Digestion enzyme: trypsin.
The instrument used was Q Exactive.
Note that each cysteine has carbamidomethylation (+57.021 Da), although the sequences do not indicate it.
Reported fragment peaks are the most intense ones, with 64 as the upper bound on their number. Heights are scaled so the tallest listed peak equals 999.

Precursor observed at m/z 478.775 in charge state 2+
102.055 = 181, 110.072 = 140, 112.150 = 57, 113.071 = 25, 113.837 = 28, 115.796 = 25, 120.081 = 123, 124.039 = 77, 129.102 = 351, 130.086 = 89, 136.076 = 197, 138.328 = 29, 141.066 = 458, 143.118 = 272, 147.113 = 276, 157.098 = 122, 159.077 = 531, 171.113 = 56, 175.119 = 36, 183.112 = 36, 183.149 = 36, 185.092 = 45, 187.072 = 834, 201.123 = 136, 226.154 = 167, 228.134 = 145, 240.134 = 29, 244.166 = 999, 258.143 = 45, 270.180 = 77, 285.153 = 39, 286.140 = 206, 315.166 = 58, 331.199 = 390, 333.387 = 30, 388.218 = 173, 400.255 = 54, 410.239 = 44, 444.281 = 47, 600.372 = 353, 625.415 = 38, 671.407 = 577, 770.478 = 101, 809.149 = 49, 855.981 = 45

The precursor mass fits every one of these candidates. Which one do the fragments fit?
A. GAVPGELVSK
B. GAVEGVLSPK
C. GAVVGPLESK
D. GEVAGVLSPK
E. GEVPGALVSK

D fits best.

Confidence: near certain, 99%
What each peak is:
102.055	E immonium
129.102	y1-H2O
130.086	y1-NH3
143.118	internal-VA-CO
147.113	y1
157.098	internal-GV
159.077	a2
171.113	internal-VA
183.112	internal-LS-H2O
185.092	internal-SP
187.072	b2
201.123	internal-LS
226.154	y2-H2O
228.134	internal-VAG
244.166	y2
258.143	a3
270.180	internal-GVL
286.140	b3
331.199	y3
444.281	y4
600.372	y6
671.407	y7
770.478	y8